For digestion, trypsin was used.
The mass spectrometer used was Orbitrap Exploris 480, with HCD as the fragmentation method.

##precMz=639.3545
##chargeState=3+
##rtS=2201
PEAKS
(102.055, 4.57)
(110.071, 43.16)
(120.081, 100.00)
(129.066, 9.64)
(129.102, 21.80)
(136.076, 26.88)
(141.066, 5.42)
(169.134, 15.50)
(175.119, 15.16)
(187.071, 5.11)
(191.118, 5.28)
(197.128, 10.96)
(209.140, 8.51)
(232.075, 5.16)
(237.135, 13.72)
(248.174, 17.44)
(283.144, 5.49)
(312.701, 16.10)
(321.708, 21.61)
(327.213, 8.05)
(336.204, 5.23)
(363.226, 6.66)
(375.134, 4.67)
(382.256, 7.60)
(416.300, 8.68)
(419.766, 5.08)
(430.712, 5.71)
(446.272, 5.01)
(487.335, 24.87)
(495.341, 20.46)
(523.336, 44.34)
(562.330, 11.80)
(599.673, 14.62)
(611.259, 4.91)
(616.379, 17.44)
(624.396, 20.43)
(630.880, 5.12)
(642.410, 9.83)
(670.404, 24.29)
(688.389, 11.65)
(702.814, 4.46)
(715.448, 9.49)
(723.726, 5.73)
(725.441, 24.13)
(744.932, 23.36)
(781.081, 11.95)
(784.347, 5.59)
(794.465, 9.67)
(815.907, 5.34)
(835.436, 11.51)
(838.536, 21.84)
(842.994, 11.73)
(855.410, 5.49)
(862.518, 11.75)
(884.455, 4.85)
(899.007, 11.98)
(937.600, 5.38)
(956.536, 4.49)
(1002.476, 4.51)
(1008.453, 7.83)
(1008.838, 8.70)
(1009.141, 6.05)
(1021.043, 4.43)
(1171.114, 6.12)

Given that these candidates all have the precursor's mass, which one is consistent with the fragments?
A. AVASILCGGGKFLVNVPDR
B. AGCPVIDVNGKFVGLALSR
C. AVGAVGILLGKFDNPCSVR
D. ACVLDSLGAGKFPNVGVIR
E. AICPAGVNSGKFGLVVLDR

Chosen: B (AGCPVIDVNGKFVGLALSR).

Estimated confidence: 99%
Peak labels: y_1 +R = 175.119 | y_4 +ALS = 446.272 | y_6 +GL = 616.379 | y_7 +V = 715.448 | y_8 +F = 862.518 | y_12++ = 630.880 | y_13++ +D = 688.389 | y_14++ +I = 744.932 | y_15++ +V = 794.465 | y_16++ +P = 842.994 | y_16+++ = 562.330 | b_2 +AG = 129.066 | b_3 +C = 232.075 | F immonium = 120.081